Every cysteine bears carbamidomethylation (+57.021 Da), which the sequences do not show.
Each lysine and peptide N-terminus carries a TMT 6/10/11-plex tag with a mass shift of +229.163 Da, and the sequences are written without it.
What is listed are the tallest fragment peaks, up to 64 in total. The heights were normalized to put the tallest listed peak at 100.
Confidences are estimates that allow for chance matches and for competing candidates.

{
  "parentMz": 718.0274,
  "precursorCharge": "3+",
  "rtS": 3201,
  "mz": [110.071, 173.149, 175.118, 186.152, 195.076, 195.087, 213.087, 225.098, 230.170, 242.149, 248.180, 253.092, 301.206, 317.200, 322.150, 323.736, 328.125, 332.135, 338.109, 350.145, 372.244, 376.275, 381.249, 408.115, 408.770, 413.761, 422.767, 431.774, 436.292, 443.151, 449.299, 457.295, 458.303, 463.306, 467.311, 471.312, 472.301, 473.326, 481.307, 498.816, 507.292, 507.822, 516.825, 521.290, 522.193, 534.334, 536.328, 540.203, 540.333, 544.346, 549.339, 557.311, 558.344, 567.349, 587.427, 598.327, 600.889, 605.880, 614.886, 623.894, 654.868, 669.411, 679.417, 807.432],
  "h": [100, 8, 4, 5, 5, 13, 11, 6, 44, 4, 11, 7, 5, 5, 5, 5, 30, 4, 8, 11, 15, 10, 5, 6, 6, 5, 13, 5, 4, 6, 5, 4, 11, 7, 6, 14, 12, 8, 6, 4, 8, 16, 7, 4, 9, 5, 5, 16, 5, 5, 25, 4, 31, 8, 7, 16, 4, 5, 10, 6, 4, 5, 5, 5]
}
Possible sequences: {"KSS(ph)TVATLQGTPDHGD": "65%", "KS(ph)STVATLQGTPDHGD": "15%", "KSST(ph)VATLQGTPDHGD": "15%"}
The fragments leave the site open.
Organism: Homo sapiens
Observed mass: 2151.060 Da
Explained peaks (first sequence):
110.071 → H immonium
195.087 → internal HG
213.087 → internal PD
225.098 → internal DH-CO
230.170 → cleaved tag
242.149 → internal LQ
253.092 → internal DH
328.125 → y3
350.145 → internal PDH
372.244 → b3-H3PO4²⁺
422.767 → b4-H3PO4²⁺
443.151 → y4
472.301 → b5-H3PO4²⁺
507.822 → b6-H3PO4²⁺
521.290 → b5²⁺
522.193 → y5-H2O
540.203 → y5
558.344 → b7-H3PO4²⁺
587.427 → b1
598.327 → b7-H2O²⁺
614.886 → b8-H3PO4²⁺
654.868 → b8-H2O²⁺

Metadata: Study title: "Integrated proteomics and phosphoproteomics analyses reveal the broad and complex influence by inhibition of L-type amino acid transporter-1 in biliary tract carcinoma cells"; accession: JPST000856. organism=Homo sapiens. The sample: strain: HuCCT1; material: biliary tract cancer cells; extract: IMAC phosphopeptide enrichment. Proteolysis was carried out with trypsin. The spectra were recorded on Q Exactive.